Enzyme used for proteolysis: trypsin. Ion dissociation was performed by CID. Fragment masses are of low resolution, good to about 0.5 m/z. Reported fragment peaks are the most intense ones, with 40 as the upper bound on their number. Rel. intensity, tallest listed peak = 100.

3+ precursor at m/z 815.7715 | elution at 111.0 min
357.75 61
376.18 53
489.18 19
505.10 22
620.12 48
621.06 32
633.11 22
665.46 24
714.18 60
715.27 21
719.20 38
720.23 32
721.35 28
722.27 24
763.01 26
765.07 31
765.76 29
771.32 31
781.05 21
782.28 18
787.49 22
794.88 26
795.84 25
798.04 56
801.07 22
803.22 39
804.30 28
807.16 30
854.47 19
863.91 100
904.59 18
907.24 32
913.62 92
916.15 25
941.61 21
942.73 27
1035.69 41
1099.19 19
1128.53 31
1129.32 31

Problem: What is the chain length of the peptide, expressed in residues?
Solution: It contains 20 residues.

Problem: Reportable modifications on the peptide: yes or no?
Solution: Yes, this peptide carries acetylation on the N-terminus, oxidation on M1 and a TMT 6/10/11-plex tag on K20.

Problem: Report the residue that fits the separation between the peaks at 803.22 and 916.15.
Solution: The residue mass of leucine or isoleucine (L/I) is 113.08, which matches the gap of 112.93.

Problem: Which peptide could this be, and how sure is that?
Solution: [Acetyl]-M[Oxidation]ITSAAGIISLLDEEEPQLK[TMT6plex]
Reliability: 99%
Alternatives: nothing close

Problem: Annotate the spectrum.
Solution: 357.75 y4++, 376.18 y1+, 489.18 y2+, 633.11 b6+, 665.46 y9++, 714.18 y4+, 715.27 y4+ isotope, 765.07 y11++, 803.22 b8+, 907.24 y14++, 916.15 b9+, 942.73 y15++, 1035.69 b19++, 1128.53 y19++

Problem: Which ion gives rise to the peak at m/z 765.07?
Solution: At m/z 765.07 the ion is y11++, which denotes the last 11 residues (SLLDEEEPQLK), charge 2+.

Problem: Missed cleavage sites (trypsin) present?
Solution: It has none.